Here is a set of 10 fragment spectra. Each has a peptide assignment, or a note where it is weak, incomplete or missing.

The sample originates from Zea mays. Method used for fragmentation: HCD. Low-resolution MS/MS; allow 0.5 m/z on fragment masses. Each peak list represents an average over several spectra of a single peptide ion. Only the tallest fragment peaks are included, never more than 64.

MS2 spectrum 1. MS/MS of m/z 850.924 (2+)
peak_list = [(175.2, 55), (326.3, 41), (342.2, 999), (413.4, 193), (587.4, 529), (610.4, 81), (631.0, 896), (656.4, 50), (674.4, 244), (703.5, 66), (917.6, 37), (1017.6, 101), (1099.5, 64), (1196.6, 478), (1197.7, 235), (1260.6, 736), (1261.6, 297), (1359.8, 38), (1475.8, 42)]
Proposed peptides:
1. IIDVPM(+15.99)SGGVEPEVDK (confidence 60%)
What each peak is:
  587.4 y5
  1260.6 y12
  631.0 y12^2
  1359.8 y13
  342.2 b3
  413.4 a4
  1261.6 y12 isotope

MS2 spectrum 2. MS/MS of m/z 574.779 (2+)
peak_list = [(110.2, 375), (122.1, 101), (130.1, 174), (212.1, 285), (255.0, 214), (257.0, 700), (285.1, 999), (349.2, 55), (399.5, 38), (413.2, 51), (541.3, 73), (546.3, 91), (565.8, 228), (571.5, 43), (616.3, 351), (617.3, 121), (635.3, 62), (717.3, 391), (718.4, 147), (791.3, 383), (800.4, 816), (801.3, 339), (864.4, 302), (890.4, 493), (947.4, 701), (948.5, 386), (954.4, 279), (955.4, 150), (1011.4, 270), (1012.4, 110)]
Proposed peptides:
1. HFM(+15.99)TATTAPR (confidence 90%)
Modified residues: oxidation on M3
Bonds covered: 4 of 9
Stretches of unproven order: A5-R10
What each peak is:
  616.3 y6
  717.3 y7
  864.4 y8
  1011.4 y9
  285.1 b2
  255.0 y2-NH3
  257.0 a2
  565.8 precursor-H2O^2
  617.3 y6 isotope
  718.4 y7 isotope
  1012.4 y9 isotope

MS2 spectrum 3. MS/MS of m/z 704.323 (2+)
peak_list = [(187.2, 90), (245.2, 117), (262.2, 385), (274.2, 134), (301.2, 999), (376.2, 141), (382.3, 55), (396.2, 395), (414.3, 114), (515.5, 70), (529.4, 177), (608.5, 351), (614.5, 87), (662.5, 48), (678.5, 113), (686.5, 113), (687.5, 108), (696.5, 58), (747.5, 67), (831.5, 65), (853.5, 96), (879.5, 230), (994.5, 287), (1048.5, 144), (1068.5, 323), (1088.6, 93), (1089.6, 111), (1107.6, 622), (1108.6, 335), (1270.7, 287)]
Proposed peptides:
1. HYLDSNTTDVDK (confidence 99%)
Modified residues: none
Bonds covered: 7 of 11
Stretches of unproven order: S5-N6, T8-V10, D11-K12
What each peak is:
  262.2 y2
  678.5 y6
  879.5 y8
  994.5 y9
  1107.6 y10
  1270.7 y11
  301.2 b2
  414.3 b3
  529.4 b4
  831.5 b7
  245.2 y2-NH3
  1089.6 y10-H2O
  396.2 b3-H2O
  515.5 b9-H2O^2
  1108.6 y10 isotope

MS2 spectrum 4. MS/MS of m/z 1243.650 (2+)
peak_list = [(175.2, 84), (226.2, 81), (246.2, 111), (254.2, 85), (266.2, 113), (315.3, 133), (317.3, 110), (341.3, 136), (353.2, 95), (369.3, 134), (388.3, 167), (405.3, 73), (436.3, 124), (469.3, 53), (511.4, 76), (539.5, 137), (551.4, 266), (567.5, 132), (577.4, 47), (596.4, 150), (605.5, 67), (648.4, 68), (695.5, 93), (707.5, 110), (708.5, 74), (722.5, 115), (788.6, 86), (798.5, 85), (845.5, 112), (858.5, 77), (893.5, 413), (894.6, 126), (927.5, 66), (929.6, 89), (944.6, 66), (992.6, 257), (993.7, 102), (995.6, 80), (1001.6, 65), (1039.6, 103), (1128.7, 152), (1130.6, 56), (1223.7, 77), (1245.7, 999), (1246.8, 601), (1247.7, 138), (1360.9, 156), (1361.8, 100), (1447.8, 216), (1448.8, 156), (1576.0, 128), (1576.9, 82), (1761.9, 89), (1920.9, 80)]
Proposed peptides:
1. IPSVGLGTWQSDPGVVGN(+0.98)AVYAAVK (confidence 99%)
Modified residues: deamidation on N18
Bonds covered: 12 of 24
Stretches of unproven order: I1-L6, G7-T8, P13-V15, G17-V20, V24-K25
What each peak is:
  246.2 y2
  317.3 y3
  388.3 y4
  551.4 y5
  893.5 y9
  992.6 y10
  1245.7 y13
  1360.9 y14
  1447.8 y15
  1576.0 y16
  788.6 y16^2
  1761.9 y17
  567.5 b6
  1039.6 b10
  1130.6 y12-H2O
  436.3 b5-H2O
  707.5 b8-H2O
  1223.7 b12-H2O
  369.3 a4
  539.5 a6
  596.4 a7
  894.6 y9 isotope
  993.7 y10 isotope
  1246.8 y13 isotope
  1361.8 y14 isotope
  1448.8 y15 isotope
  1576.9 y16 isotope

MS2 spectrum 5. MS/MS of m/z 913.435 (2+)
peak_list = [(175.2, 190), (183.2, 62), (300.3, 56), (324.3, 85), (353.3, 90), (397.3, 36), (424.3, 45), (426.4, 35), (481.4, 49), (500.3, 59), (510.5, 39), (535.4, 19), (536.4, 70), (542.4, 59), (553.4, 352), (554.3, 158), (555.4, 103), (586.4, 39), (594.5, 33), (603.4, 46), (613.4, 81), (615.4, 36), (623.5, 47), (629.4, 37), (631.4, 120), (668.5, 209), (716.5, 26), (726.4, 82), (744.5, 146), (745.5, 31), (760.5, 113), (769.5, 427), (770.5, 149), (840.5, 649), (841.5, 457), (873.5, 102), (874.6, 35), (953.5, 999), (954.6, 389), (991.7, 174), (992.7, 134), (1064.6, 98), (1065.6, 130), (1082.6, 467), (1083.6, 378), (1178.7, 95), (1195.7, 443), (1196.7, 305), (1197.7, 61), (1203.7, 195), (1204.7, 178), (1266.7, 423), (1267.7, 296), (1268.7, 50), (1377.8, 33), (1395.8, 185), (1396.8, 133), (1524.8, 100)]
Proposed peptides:
1. GMLEEALEIATDTNYR (confidence 99%)
Modified residues: none
Bonds covered: 11 of 15
Stretches of unproven order: G1-L3, T13-Y15
What each peak is:
  175.2 y1
  553.4 y4
  668.5 y5
  769.5 y6
  840.5 y7
  953.5 y8
  1082.6 y9
  1195.7 y10
  1266.7 y11
  1395.8 y12
  1524.8 y13
  631.4 b6
  744.5 b7
  873.5 b8
  535.4 y4-H2O
  536.4 y4-NH3
  1064.6 y9-H2O
  1065.6 y9-NH3
  1178.7 y10-NH3
  1377.8 y12-H2O
  542.4 b5-H2O
  613.4 b6-H2O
  726.4 b7-H2O
  603.4 a6
  716.5 a7
  554.3 y4 isotope
  745.5 b7 isotope
  770.5 y6 isotope
  874.6 b8 isotope
  954.6 y8 isotope
  1083.6 y9 isotope
  1196.7 y10 isotope
  1267.7 y11 isotope
  1396.8 y12 isotope

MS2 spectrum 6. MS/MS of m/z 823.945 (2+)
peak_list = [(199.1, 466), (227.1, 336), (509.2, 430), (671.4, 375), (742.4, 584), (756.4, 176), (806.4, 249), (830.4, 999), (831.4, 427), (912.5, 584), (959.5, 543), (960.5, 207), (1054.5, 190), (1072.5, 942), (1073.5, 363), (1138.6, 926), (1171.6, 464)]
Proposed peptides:
1. FVM(+15.99)DPEAVAALQLVK (confidence 90%)
Modified residues: oxidation on M3
Bonds covered: 5 of 14
Stretches of unproven order: F1-D4, P5-E6, A10-K15
What each peak is:
  671.4 y6
  742.4 y7
  912.5 y9
  1138.6 y11
  509.2 b4
  806.4 b7

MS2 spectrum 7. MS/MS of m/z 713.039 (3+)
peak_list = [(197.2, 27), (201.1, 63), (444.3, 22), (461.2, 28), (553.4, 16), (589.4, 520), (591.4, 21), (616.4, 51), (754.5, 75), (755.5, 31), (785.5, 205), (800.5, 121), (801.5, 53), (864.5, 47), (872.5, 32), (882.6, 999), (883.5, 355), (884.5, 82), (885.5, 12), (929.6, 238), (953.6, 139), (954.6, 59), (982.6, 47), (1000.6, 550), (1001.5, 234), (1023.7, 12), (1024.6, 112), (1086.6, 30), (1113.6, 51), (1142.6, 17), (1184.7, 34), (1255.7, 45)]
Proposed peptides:
1. KQTEELAEAIAAPPVPSEEK (confidence 90%)
Modified residues: none
Bonds covered: 9 of 19
Stretches of unproven order: K1-E5, L6-A7, P14-V15, P16-K20
What each peak is:
  589.4 y5
  785.5 y7
  882.6 y8
  953.6 y9
  1024.6 y10
  616.4 b5
  800.5 b7
  929.6 b8
  1000.6 b9
  1113.6 b10
  1184.7 b11
  1255.7 b12
  864.5 y8-H2O
  982.6 b9-H2O
  801.5 b7 isotope
  883.5 y8 isotope
  954.6 y9 isotope
  1001.5 b9 isotope

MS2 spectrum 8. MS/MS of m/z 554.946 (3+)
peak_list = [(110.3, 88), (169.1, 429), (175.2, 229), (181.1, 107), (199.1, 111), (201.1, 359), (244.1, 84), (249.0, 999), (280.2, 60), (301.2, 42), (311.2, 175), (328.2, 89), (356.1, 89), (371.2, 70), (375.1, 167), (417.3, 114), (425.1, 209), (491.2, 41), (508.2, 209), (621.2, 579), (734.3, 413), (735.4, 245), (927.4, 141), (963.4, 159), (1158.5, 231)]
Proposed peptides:
1. FEVEPVEVIHHDGR (confidence 90%)
Modified residues: none
Bonds covered: 5 of 13
Stretches of unproven order: F1-E4, P5-E7, H10-G13
What each peak is:
  175.2 y1
  621.2 y5
  311.2 y5^2
  734.3 y6
  417.3 y7^2
  1158.5 y10
  249.0 a2
  110.3 imm. H
  735.4 y6 isotope

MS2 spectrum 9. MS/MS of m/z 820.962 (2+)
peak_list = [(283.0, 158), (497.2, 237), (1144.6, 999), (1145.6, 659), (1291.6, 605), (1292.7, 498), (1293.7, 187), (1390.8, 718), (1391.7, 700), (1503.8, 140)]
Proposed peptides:
1. HLVFPLLEFLQER (confidence 90%)
Modified residues: none
Bonds covered: 4 of 12
Stretches of unproven order: P5-R13
What each peak is:
  1144.6 y9
  1291.6 y10
  1390.8 y11
  1503.8 y12
  497.2 b4
  1145.6 y9 isotope
  1292.7 y10 isotope
  1391.7 y11 isotope

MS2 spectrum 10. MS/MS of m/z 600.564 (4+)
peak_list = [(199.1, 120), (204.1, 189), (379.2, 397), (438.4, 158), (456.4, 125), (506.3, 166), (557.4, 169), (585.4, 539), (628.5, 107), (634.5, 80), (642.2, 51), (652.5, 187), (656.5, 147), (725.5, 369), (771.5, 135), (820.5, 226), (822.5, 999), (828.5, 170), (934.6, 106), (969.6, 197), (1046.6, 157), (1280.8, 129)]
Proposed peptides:
1. KLITEADGYQPHLIAPEQGYR (confidence 90%)
Modified residues: none
Bonds covered: 9 of 20
Stretches of unproven order: K1-T4, Y9-Q10, P11-H12, A15-P16, E17-R21
What each peak is:
  652.5 y5
  820.5 y7
  1046.6 y9
  1280.8 y11
  456.4 b4
  585.4 b5
  656.5 b6
  771.5 b7
  828.5 b8
  506.3 y4-NH3
  634.5 y5-H2O
  438.4 b4-H2O
  557.4 a5
  628.5 a6